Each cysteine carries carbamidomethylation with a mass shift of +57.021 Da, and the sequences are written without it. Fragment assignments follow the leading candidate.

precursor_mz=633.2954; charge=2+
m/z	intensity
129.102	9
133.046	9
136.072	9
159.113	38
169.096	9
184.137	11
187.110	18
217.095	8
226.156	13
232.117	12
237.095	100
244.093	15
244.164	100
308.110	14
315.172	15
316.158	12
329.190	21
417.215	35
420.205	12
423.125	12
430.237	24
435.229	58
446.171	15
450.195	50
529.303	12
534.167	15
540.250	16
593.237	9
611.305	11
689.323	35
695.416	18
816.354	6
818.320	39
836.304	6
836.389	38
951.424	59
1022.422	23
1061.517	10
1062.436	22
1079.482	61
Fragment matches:
244.164 → y2
430.237 → y4
529.303 → y5
689.323 → y6
836.389 → y7
951.424 → y8
1079.482 → y9
540.250 → y9++
187.110 → b2
315.172 → b3
1022.422 → b9
129.102 → y1-H2O
226.156 → y2-H2O
1062.436 → y9-NH3
169.096 → b2-H2O
159.113 → a2
244.093 → internal QD
446.171 → internal CVAD
Proposed peptide: SVQDFCVADPK
How sure: 99%
Other contenders: none in contention
Mods: only the fixed ones | Molecular formula: C54H84N14O19S | Calculated mass: 1264.5758 Da | Mass error: +0.4 ppm | Cleavages seen: 7 of 10 | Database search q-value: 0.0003 | Peptide ends: one end was not made by the enzyme | Stretches of unproven order: S1-V2, A8-D9, P10-K11

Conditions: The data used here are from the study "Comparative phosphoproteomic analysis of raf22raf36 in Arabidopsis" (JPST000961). Species of origin: Arabidopsis thaliana. Proteolysis: trypsin. The measurements were made on TripleTOF 5600.